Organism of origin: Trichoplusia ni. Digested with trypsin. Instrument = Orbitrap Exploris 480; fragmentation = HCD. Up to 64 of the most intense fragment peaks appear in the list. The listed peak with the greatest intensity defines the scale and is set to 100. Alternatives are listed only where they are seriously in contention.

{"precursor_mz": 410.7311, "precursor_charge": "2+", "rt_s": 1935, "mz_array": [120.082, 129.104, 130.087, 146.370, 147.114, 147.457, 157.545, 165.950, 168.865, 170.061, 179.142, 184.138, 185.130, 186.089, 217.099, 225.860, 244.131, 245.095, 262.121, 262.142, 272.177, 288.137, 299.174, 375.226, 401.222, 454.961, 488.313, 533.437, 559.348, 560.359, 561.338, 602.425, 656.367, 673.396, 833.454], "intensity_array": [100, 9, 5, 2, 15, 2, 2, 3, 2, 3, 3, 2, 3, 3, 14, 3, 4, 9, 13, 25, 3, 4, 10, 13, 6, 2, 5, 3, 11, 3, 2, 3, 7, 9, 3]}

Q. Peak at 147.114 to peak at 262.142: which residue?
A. Here the gap is 115.028, a match for aspartate (D) with its residue mass of 115.027.

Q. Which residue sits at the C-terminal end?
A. Lysine (K)

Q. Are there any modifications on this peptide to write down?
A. None to report.

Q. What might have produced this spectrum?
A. FNALIDK
Confidence in the match: very high

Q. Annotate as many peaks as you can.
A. 120.082 = F immonium, 129.104 = y1-H2O, 130.087 = y1-NH3, 147.114 = y1, 185.130 = int(AL), 186.089 = int(NA), 244.131 = y2-H2O, 245.095 = b2-NH3, 262.121 = b2, 262.142 = y2, 299.174 = int(NAL), 375.226 = y3, 488.313 = y4, 559.348 = y5, 656.367 = y6-NH3, 673.396 = y6

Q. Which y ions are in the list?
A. y1, y2, y3, y4, y5 and y6.